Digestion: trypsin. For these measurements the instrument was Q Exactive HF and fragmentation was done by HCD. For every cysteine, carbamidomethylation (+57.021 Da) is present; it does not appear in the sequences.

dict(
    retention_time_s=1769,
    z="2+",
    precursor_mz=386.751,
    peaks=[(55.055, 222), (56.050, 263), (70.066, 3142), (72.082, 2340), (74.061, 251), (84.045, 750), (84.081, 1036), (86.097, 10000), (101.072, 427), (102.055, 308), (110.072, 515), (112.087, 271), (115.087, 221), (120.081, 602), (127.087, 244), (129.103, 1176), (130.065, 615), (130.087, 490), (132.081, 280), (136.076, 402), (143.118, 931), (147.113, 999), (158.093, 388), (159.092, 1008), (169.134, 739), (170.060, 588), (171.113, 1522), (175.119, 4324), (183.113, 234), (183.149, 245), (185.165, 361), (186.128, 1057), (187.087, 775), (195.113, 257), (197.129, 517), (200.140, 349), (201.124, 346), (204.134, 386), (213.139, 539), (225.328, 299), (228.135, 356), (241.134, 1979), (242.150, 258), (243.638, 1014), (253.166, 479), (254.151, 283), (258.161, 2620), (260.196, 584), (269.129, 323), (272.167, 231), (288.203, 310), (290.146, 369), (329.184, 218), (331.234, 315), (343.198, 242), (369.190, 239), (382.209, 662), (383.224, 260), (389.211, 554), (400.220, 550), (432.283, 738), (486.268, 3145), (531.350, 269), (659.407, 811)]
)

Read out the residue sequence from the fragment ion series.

The precursor m/z of 386.751 at charge 2+ translates to a neutral mass of 771.487 Da.

y fragments, read from the C-terminus, starting with one water and one proton (19.018):
y1 147.113: +128.095 = K
y2 260.196: +113.083 = L/I
y ion 531.350: +271.154 = an open gap
The last y ion falls 241.14 short of MH+, which corresponds to maybe L/I + Q; order not shown

Beginning at a proton (1.007), read the b ions from the N-terminus:
b2 171.113: +170.106 = maybe A + V, or G + L/I; order not shown
b3 242.150: +71.037 = A
b4 329.184: +87.034 = S
b5 400.220: +71.036 = A
Gap between the last b ion and the whole peptide (MH+, less water): 354.26 = an open gap

Across the two ladders, b 400.220 to the complement of y 260.196: 113.09 = L/I

So far the sequence reads [gap 170.106]ASALLK, with masses in place of the unread parts. L is written for L/I.

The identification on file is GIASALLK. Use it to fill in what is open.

170.106 Da is GI, whose residues add up to 170.106.
The peptide's calculated mass is 771.485 Da.

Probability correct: 0.98
Identified fragments: Imm-L/I at 86.097, b2 at 171.113, y1-H2O at 129.103, Imm-K-NH3 at 84.081, y1 at 147.113, a2 at 143.118, b5-H2O at 382.209, y2 at 260.196, b5 at 400.220, y1-NH3 at 130.087, y5 at 531.350, b3 at 242.150, internal IASA at 343.198, b4 at 329.184